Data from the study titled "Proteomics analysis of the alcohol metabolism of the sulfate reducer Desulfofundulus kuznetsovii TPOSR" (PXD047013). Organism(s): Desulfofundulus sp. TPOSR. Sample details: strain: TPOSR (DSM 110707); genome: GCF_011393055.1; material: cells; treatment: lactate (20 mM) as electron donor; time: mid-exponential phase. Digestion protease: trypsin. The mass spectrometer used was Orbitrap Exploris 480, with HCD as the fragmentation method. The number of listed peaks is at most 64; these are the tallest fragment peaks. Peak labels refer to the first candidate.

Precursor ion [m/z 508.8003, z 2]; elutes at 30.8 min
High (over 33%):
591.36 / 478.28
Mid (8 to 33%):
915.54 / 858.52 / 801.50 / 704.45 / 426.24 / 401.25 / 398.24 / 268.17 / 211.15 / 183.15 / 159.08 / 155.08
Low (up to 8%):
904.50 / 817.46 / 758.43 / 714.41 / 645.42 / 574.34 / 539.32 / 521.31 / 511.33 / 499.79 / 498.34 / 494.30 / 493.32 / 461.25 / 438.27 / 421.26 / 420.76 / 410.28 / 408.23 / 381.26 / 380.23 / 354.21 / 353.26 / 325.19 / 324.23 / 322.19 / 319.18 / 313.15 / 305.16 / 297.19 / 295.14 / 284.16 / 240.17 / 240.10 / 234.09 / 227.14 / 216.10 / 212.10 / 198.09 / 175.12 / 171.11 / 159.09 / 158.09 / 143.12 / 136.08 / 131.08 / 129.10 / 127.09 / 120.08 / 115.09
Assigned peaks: y1 = 175.12, y2 = 322.19, y3 = 421.26, y4 = 478.28, y5 = 591.36, y6 = 704.45, y7 = 801.50, y7^2 = 401.25, y8 = 858.52, y9 = 915.54, b2 = 159.08, b3 = 216.10, b4 = 313.15, b5 = 426.24, b6 = 539.32, y1-NH3 = 158.09, y2-NH3 = 305.16, y4-NH3 = 461.25, y5-NH3 = 574.34, b3-H2O = 198.09, b4-H2O = 295.14, b5-H2O = 408.23, b6-H2O = 521.31, a2 = 131.08, a5 = 398.24, a6 = 511.33, internal GP-CO = 127.09, internal IG-CO = 143.12, internal GP = 155.08, internal IG = 171.11, internal PL-CO = 183.15, internal PL = 211.15, internal GGP = 212.10, internal GPL = 268.17, internal PLI = 324.23, internal GGPL = 325.19, immonium F = 120.08
Leading candidate: TGGPLIGVFR
Reliability: 99%
PTMs: none
Calculated mass: 1015.5815 Da
Explained intensity: 89%
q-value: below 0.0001